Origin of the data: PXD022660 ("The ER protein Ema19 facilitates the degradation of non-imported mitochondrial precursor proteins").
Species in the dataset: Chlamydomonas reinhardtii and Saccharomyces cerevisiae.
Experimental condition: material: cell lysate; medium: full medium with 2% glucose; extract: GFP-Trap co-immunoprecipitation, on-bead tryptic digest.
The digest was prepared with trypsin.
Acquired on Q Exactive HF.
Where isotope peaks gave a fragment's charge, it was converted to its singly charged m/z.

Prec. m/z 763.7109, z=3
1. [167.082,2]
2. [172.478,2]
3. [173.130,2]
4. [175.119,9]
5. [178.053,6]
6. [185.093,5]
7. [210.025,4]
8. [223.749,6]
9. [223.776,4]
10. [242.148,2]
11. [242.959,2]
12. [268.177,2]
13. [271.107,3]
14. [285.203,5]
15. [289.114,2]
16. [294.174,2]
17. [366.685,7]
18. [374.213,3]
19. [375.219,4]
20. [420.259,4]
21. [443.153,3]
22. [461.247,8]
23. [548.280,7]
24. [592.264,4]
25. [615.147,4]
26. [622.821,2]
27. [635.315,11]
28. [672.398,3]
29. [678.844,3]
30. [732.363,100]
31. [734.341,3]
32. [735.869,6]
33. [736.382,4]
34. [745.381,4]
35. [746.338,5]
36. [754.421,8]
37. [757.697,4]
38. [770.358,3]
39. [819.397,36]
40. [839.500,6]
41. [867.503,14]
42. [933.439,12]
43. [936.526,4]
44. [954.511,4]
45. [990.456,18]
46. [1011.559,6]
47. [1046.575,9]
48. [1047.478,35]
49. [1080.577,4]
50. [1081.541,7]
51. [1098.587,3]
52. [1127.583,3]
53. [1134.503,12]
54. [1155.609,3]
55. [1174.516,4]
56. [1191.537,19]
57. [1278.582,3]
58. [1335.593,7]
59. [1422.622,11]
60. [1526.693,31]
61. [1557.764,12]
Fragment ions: y1 +R = 175.119; y4 +AGA = 374.213; y5 +S = 461.247; y6 +S = 548.280; y7 +S = 635.315; y8 +P = 732.363; y8^2 = 366.685; y9 +S = 819.397; y10 +N = 933.439; y11 +G = 990.456; y12 +G = 1047.478; y13 +S = 1134.503; y14 +G = 1191.537; y15 +S = 1278.582; y16 +G = 1335.593; y17 +S = 1422.622; b2 +KR = 285.203; b7 = 754.421; b8 +I = 867.503; b10 +SG = 1011.559; b11 +S = 1098.587; b12 +G = 1155.609; b15^2 +SGG = 678.844; b16^2 +N = 735.869; b17 +S = 1557.764; y14-NH3 = 1174.516; b2-NH3 = 268.177; b9-H2O = 936.526; b11-H2O = 1080.577; p-H2O^3 = 757.697; int. SP-H2O = 167.082; int. SP = 185.093; int. SGSG = 289.114
Putative IDs:
1. KRPTSPSISGSGSGGNSPSSSAGAR | 99%
Modifications: none
Molecular formula: C90H153N33O37
Calculated mass: 2288.1105 Da
Error: +0.2 ppm
Share of listed intensity explained: 74%
Cleavages seen: 17 of 24
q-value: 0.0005
Species: Saccharomyces cerevisiae
Order not fixed by the main ion series: K1-R2, P3-S7, A22-A24